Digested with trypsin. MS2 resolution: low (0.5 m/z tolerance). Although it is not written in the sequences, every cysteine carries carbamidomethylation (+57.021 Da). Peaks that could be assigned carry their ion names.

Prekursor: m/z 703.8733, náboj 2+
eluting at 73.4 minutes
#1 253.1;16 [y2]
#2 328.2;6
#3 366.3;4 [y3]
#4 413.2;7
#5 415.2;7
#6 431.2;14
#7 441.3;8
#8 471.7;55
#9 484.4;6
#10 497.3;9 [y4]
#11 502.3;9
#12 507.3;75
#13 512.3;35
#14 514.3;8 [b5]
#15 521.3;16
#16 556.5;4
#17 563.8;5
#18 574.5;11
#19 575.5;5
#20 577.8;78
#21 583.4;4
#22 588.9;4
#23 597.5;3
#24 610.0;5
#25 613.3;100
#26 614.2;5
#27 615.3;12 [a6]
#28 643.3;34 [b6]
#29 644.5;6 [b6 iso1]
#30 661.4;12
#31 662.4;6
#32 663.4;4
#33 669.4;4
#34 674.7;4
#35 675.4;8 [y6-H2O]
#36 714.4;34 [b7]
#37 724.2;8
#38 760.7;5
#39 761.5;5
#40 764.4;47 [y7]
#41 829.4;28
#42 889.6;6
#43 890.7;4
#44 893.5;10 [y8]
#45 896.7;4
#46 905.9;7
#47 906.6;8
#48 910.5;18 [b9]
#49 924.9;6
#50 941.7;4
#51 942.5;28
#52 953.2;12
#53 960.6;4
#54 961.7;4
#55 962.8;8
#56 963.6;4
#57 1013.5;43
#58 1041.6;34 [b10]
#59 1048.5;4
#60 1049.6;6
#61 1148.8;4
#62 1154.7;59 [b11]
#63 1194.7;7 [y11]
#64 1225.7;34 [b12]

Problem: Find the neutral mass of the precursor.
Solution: The expression (m/z − 1.00728) × 2 evaluates to 1405.732 Da.

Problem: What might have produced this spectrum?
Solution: LVPGFEAPVMLAY
Confidence: 0.99

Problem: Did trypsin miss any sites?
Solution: There are none.

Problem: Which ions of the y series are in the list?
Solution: y2, y3, y4, y7, y8 and y11.

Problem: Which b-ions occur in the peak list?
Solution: b5, b6, b7, b9, b10, b11 and b12.

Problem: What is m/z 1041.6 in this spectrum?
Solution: m/z 1041.6 = b10; the first 10 residues (LVPGFEAPVM), charge 1+.